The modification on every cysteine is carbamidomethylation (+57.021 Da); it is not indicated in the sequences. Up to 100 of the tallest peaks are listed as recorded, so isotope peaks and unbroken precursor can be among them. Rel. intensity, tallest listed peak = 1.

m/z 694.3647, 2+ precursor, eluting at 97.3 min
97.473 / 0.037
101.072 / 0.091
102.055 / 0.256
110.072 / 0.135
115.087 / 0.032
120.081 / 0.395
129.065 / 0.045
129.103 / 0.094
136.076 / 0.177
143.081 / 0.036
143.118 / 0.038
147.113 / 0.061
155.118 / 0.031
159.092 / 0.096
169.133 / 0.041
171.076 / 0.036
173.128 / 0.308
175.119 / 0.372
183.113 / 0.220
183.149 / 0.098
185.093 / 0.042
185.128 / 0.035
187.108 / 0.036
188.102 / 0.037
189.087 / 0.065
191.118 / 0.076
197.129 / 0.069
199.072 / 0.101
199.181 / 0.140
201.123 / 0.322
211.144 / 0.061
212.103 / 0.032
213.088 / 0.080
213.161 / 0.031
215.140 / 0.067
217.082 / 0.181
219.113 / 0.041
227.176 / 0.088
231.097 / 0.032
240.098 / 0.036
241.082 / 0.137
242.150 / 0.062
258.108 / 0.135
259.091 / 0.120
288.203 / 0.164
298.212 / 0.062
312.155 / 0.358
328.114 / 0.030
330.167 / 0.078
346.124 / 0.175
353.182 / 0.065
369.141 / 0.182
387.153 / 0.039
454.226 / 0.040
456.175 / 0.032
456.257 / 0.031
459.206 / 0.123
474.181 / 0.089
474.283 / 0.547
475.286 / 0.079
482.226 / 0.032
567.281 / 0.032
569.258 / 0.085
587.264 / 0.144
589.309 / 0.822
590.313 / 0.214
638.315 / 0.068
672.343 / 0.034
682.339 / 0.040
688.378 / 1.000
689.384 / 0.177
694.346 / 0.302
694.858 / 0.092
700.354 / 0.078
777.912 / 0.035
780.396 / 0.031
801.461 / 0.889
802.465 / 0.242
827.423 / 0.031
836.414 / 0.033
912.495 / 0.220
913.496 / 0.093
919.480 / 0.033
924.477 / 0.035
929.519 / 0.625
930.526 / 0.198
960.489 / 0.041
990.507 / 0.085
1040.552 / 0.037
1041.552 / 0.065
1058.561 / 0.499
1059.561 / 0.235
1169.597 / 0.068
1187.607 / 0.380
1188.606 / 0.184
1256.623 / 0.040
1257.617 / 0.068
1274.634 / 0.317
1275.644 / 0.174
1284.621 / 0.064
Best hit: LSEEQLVDWLR (99%)
Modified residues: none | Molecular formula: C62H98N16O20 | Mass error: +0.4 ppm | Explained intensity: 78% | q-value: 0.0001 | Precursor neutral mass: 1386.715 Da
Assigned peaks: 688.378 (y5), 801.461 (y6), 589.309 (y4), 929.519 (y7), 474.283 (y3), 1058.561 (y8), 1187.607 (y9), 175.119 (y1), 312.155 (b3-H2O), 201.123 (b2), 1274.634 (y10), 173.128 (a2), 102.055 (immonium E), 802.465 (y6 13C), 1059.561 (y8 13C), 912.495 (y7-NH3), 183.113 (b2-H2O), 590.313 (y4 13C), 930.526 (y7 13C), 1188.606 (y9 13C), 369.141 (internal EEQ-H2O), 217.082 (internal SE), 689.384 (y5 13C), 346.124 (internal SEE), 1275.644 (y10 13C), 288.203 (y2), 587.264 (b5), 241.082 (internal EE-H2O), 258.108 (internal EQ), 459.206 (b4), 259.091 (internal EE), 199.072 (internal SE-H2O), 159.092 (immonium W), 913.496 (y7-NH3 13C), 101.072 (immonium Q), 474.181 (internal SEEQ), 569.258 (b5-H2O), 475.286 (y3 13C), 330.167 (b3), 700.354 (b6), 1257.617 (y10-NH3), 1169.597 (y9-H2O), 189.087 (internal SE-CO), 242.150 (internal QL), 1256.623 (y10-H2O), 682.339 (b6-H2O), 387.153 (internal EEQ), 1040.552 (y8-H2O), 240.098 (internal EQ-H2O), 231.097 (internal EE-CO), 213.161 (internal LV), 456.257 (y7-H2O^2+), 328.114 (internal SEE-H2O)

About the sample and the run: The sample comes from Methylocystis hydrogenophila. Sample conditions: strain: SC2; material: cells. The proteins were cleaved with trypsin. Instrument | Q Exactive.